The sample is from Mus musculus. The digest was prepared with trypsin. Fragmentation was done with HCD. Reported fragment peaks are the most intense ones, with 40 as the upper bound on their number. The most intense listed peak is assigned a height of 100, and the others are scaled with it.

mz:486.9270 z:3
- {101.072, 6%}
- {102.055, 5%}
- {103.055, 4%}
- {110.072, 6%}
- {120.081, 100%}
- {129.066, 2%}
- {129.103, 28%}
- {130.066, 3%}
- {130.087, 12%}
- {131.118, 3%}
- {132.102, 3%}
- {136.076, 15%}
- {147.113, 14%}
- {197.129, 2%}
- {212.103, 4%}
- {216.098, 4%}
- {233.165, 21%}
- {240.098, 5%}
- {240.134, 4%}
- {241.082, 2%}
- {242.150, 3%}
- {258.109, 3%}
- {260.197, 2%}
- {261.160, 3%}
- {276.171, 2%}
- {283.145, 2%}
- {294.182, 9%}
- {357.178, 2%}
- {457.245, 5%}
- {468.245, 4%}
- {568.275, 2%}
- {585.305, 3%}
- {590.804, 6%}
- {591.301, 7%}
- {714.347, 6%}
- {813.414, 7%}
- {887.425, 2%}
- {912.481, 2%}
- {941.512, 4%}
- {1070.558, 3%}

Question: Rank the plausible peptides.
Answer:
1. FLQEKVEQYFK (confidence 99%)

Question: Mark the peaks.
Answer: imm. Q 101.07 | imm. E 102.06 | imm. F 120.08 | y1-H2O 129.10 | y1-NH3 130.09 | imm. Y 136.08 | y1 147.11 | a2 233.17 | int(QE-H2O) 240.10 | int(LQ) 242.15 | int(QE) 258.11 | b2 261.16 | y2-H2O 276.17 | y2 294.18 | int(VEQ) 357.18 | y3 457.25 | y4-NH3 568.28 | y4 585.31 | y9-H2O 2+ 590.80 | y9-NH3 2+ 591.30 | y5 714.35 | y6 813.41 | y7 941.51 | y8 1070.56